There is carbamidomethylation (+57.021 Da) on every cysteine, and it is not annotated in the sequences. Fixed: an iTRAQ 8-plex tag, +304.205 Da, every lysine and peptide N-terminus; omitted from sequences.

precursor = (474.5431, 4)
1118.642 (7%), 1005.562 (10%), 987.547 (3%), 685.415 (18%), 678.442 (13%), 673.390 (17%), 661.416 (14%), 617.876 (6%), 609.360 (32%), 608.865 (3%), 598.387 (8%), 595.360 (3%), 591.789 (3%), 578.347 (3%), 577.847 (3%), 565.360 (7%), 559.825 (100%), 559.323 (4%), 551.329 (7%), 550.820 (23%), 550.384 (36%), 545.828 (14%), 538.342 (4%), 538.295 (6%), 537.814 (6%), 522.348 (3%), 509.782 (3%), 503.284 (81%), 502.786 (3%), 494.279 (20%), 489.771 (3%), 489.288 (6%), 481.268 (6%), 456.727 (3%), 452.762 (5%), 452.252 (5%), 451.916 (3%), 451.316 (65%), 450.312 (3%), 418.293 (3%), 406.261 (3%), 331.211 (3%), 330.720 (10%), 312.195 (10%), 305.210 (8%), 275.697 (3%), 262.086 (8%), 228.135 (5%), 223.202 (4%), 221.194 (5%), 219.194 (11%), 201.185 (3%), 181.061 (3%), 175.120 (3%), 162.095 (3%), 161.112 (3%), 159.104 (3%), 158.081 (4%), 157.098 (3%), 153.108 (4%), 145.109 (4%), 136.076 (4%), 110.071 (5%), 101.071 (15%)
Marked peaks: 451.316 = y(1) +K | 550.384 = y(2) +V | 275.697 = y(2)²⁺ | 678.442 = y(3) +Q | 452.762 = b(6)²⁺ | 1005.562 = b(7) +T | 503.284 = b(7)²⁺ | 1118.642 = b(8) +L | 559.825 = b(8)²⁺ | 609.360 = b(9)²⁺ +V | 673.390 = b(10)²⁺ +Q | 661.416 = y(3)-NH3 | 331.211 = y(3)-NH3²⁺ | 987.547 = b(7)-H2O | 494.279 = b(7)-H2O²⁺ | 550.820 = b(8)-H2O²⁺ | 157.098 = internal-GV | 228.135 = internal-VQ | 101.071 = immonium Q | 305.210 = whole tag
Possible identities:
#1 RGVETGTLVQVK (0.99)
Mods: only the fixed ones; Molecular formula: C69[13C]14H147N23[15N]2O24; Calculated mass: 1894.1461 Da; Error: -1.5 ppm; Matched intensity: 67%; Cleavages seen: 6 of 11; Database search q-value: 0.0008; Taxon: Phaeodactylum tricornutum; Neutral mass: 1894.143 Da

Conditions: The sample analysed here came from Phaeodactylum tricornutum. Conditions of this sample: material: cells. Enzyme used for proteolysis: trypsin. The peptides were measured on LTQ Orbitrap Velos.